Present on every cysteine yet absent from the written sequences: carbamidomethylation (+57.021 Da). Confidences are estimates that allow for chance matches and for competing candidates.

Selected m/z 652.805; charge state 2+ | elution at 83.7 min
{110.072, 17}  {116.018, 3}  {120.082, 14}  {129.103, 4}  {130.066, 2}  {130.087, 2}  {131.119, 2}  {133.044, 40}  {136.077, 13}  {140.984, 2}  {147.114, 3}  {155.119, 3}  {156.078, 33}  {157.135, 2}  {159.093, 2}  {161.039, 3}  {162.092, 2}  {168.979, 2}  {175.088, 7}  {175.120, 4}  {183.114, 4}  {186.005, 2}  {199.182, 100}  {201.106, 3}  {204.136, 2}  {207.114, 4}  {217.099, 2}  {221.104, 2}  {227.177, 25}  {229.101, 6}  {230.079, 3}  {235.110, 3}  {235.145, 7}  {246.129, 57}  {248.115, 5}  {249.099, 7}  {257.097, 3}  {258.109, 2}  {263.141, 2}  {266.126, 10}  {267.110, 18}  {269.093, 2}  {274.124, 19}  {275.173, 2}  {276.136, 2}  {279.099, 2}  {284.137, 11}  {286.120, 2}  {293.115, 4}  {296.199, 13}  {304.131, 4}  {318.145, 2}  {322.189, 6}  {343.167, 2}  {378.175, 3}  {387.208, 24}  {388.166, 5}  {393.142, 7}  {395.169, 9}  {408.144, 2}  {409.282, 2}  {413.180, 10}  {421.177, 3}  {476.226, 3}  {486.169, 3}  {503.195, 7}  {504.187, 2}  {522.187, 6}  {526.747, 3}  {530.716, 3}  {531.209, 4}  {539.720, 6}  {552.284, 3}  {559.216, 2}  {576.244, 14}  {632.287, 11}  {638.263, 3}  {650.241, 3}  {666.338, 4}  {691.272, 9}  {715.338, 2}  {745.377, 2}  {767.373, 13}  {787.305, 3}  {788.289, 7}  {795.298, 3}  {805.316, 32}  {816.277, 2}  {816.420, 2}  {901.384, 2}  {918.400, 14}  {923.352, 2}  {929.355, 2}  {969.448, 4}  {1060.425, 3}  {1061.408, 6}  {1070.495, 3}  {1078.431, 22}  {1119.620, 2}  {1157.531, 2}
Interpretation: LICINDYEQH, probability 0.99
Mods: only the fixed ones; Intensity explained: 71%; Bond coverage: 8 of 9; Protein: 2-Hydroxyacid oxidase 1 (HAO1, Q9UJM8); Residues: 5-14; Protein's organism: Homo sapiens; Stretches of unproven order: none
Assigned peaks: 156.078 (y1); 284.137 (y2); 413.180 (y3); 576.244 (y4); 691.272 (y5); 805.316 (y6); 918.400 (y7); 1078.431 (y8); 539.720 (y8^2); 227.177 (b2); 387.208 (b3); 266.126 (y2-H2O); 267.110 (y2-NH3); 395.169 (y3-H2O); 559.216 (y4-NH3); 787.305 (y6-H2O); 788.289 (y6-NH3); 1060.425 (y8-H2O); 1061.408 (y8-NH3); 530.716 (y8-H2O^2); 531.209 (y8-NH3^2); 199.182 (a2); 230.079 (int. ND); 246.129 (int. IC-CO); 258.109 (int. EQ); 274.124 (int. IC); 279.099 (int. DY); 293.115 (int. YE); 388.166 (int. CIN); 393.142 (int. NDY); 408.144 (int. DYE); 421.177 (int. YEQ); 503.195 (int. CIND); 522.187 (int. NDYE); 110.072 (immonium H); 133.044 (immonium C(cam)); 136.077 (immonium Y)

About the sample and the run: The specimen is from Homo sapiens. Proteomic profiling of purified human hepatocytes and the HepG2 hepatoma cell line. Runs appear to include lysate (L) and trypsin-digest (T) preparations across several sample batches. Conditions of this sample: method: Q Exactive, LC-MS/MS. Note that fragmentation was by HCD.